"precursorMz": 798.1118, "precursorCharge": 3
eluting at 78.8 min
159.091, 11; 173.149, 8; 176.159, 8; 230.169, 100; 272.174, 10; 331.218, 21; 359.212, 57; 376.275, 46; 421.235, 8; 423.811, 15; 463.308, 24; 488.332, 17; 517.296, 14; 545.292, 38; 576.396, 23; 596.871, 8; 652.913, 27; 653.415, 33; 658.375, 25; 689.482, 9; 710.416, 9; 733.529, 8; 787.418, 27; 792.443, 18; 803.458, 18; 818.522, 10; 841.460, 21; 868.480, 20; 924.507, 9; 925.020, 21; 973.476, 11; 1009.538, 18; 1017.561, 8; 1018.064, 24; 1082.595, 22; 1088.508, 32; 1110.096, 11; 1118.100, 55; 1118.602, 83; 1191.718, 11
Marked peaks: 376.275 y1+ | 733.529 y2+ | 423.811 y3++ | 488.332 y4++ | 652.913 y7++ | 803.458 y10++ | 1017.561 y13++ | 359.212 b1+ | 545.292 b2+ | 658.375 b3+ | 787.418 b4+ | 973.476 b6+ | 1088.508 b7+ | 331.218 a1+ | 517.296 a2+ | 159.091 Imm-W | 230.169 intact tag | 653.415 y7++ isotope
Proposed peptide: [+229.1629]-EWLEGEDLSEELK[+229.1629]K[+229.1629] 0.99
Error: -0.3 ppm | Share of listed intensity explained: 54% | Bonds covered: 10 of 13 | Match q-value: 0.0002

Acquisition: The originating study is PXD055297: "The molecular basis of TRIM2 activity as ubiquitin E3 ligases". The study covers Homo sapiens and Mus musculus. Recorded for this sample: method: TMT isobaric labelling, high pH reversed-phase fractionation, nanoLC-MS/MS DDA; fraction: fraction 10. Digestion of the proteins employed trypsin. Fragmentation method: HCD.